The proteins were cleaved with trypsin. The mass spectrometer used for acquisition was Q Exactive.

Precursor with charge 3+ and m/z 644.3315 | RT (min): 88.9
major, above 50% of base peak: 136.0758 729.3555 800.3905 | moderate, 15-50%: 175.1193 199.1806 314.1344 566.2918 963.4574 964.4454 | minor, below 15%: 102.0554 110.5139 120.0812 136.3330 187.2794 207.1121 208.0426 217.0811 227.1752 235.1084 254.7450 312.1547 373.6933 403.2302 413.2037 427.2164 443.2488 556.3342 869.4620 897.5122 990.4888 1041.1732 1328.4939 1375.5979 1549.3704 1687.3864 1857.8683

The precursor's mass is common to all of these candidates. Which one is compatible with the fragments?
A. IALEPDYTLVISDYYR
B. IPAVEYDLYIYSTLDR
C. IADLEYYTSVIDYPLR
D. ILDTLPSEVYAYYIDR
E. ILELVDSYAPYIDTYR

Pick D, ILDTLPSEVYAYYIDR. Matching the b and y ions to the spectrum gives 1 for A, 2 for B, 1 for C, 10 for D and 2 for E.

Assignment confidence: confident
Ion assignments:
| m/z | ion |
|---|---|
| 102.0554 | imm(E) |
| 136.0758 | imm(Y) |
| 175.1193 | y1+ |
| 199.1806 | a2+ |
| 207.1121 | internal YA-CO |
| 217.0811 | internal DT |
| 227.1752 | b2+ |
| 235.1084 | internal YA |
| 314.1344 | internal PSE |
| 403.2302 | y3+ |
| 413.2037 | internal PSEV |
| 427.2164 | internal DTLP |
| 443.2488 | b4+ |
| 556.3342 | b5+ |
| 566.2918 | y4+ |
| 729.3555 | y5+ |
| 800.3905 | y6+ |
| 869.4620 | b8+ |
| 963.4574 | y7+ |